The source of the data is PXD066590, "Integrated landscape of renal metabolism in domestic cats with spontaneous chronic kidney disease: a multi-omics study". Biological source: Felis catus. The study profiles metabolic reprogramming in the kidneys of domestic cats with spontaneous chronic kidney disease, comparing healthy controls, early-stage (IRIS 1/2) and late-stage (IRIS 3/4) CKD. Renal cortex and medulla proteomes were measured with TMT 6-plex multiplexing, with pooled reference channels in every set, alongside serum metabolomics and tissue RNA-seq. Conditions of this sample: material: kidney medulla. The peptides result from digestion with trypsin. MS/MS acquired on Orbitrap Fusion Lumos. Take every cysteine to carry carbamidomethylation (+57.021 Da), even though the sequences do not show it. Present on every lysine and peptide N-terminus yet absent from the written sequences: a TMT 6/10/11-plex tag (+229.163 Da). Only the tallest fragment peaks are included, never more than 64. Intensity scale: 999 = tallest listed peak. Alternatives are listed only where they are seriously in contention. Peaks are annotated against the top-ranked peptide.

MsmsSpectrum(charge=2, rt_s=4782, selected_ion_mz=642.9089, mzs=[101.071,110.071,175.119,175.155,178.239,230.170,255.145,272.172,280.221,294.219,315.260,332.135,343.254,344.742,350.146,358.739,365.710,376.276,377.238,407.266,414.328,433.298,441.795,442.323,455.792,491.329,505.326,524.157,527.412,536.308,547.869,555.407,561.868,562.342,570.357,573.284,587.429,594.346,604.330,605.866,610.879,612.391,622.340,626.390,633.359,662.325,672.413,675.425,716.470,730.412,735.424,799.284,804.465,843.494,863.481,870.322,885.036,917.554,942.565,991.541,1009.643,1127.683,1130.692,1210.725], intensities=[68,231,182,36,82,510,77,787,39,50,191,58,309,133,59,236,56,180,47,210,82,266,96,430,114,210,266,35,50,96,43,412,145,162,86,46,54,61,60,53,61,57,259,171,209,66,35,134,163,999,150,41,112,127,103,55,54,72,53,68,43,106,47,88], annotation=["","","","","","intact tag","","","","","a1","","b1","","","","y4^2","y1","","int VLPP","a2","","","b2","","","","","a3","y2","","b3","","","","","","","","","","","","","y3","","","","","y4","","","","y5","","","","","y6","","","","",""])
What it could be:
1) IVLPPCK	99%
Modified residues: only the fixed ones
Precursor error: -0.7 ppm
Bond coverage: 6 of 6
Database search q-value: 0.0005
Apparently also in the isolation window: KEPPVLELEGK (3+), giving y2 = 433.298, y3 = 562.342, y4 = 675.425, b2 = 716.470, y5 = 804.465, y6 = 917.554, b5 = 1009.643, y9 = 1210.725